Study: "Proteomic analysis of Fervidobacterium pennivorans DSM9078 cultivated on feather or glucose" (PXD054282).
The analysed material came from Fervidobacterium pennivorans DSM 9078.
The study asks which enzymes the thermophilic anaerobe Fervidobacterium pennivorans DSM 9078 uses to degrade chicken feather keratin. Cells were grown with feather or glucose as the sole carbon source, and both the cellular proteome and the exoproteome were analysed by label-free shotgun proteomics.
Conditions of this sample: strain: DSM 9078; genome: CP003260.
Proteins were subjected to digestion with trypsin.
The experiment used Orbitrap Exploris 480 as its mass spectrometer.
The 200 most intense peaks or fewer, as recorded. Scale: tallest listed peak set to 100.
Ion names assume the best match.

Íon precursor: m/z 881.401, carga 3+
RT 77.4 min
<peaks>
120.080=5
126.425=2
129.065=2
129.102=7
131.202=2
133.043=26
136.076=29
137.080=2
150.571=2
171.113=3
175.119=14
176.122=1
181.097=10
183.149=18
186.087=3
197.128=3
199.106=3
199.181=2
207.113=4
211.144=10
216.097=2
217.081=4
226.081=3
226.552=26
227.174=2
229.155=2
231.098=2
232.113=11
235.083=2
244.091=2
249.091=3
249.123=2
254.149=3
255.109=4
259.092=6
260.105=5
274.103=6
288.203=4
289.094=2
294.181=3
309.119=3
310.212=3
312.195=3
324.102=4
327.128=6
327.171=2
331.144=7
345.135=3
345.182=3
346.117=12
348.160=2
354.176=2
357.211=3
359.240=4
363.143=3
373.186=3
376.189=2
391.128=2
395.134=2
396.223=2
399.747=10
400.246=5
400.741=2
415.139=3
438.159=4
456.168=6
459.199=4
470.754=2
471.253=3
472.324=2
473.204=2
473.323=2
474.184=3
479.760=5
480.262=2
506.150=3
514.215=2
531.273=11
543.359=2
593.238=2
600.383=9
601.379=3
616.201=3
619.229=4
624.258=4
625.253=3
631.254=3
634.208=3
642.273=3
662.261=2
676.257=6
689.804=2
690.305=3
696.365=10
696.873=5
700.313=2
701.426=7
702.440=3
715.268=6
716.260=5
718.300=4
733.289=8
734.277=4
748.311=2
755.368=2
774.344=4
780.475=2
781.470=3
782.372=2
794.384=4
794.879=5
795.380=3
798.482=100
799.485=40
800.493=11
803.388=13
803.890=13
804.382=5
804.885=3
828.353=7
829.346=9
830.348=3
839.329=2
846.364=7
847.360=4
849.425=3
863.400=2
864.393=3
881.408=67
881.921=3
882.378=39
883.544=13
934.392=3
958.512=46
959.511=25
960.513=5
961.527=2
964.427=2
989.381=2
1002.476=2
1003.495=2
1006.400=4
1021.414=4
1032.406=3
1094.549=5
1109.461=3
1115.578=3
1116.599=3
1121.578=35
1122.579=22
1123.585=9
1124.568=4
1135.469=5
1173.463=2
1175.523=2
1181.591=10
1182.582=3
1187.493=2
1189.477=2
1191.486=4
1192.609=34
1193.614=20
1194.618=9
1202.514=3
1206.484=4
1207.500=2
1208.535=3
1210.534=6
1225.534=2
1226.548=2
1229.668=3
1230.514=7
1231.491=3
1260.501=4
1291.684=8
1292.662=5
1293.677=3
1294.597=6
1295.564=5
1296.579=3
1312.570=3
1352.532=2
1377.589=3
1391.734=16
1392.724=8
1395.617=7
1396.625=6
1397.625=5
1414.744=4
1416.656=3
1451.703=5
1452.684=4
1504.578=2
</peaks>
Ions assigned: int. GA 129.065; imm(C(cam)) 133.043; imm(Y) 136.076; imm(Y) isotope 137.080; int. VA 171.113; y1 175.119; y1 isotope 176.122; int. PT-H2O 181.097; int. GQ 186.087; int. PT 199.106; a2 216.097; b2-H2O 226.081; int. TE 231.098; int. C[+57.0215]V-CO 232.113; b2 244.091; int. C[+57.0215]V 260.105; y2 288.203; int. QC[+57.0215] 289.094; int. YC[+57.0215] 324.102; b3-H2O 327.128; int. LC[+57.0215]G 331.144; b3 345.135; int. C[+57.0215]GQ 346.117; y3 359.240; int. TEC[+57.0215] 391.128; y8^2 399.747; y8^2 isotope 400.246; b4-H2O 456.168; int. LC[+57.0215]GQ 459.199; y9-H2O^2 470.754; y9-NH3^2 471.253; y4 472.324; b4 474.184; y9^2 479.760; y9^2 isotope 480.262; int. C[+57.0215]GQC[+57.0215] 506.150; y5 543.359; y6 600.383; b5-H2O 616.201; b5 634.208; y7 701.426; b6-H2O 715.268; b6-NH3 716.260; b6 733.289; y8-H2O 780.475; y8 798.482; y8 isotope 799.485; y8 2nd isotope 800.493; b7-H2O 828.353; b7-NH3 829.346; b7-NH3 isotope 830.348; b7 846.364; b7 isotope 847.360; y9 958.512; y9 isotope 959.511; y9 2nd isotope 960.513; b8-NH3 989.381; b8 1006.400; y10 1121.578; y10 isotope 1122.579; y10 2nd isotope 1123.585; b10-H2O 1173.463; b10 1191.486; y11 1192.609; y11 isotope 1193.614; y11 2nd isotope 1194.618; y12 1291.684; y13 1451.703; b13-NH3 1504.578
Suggested sequence: ENTEC[+57.0215]VLC[+57.0215]GQC[+57.0215]VAYC[+57.0215]PTGALAIR
Confidence in the match: almost certain
Formula: C108H176N32O37S4
Share of listed intensity explained: 52%
Bonds covered: 20 of 22
Protein: Hydrogenase, Fe-only (Ferpe_0862, H9UBT3)
Residues: 183-205
Taxon: Fervidobacterium pennivorans
Precursor neutral mass: 2641.181 Da
Order not shown by the fragments: E1-N2, G9-Q10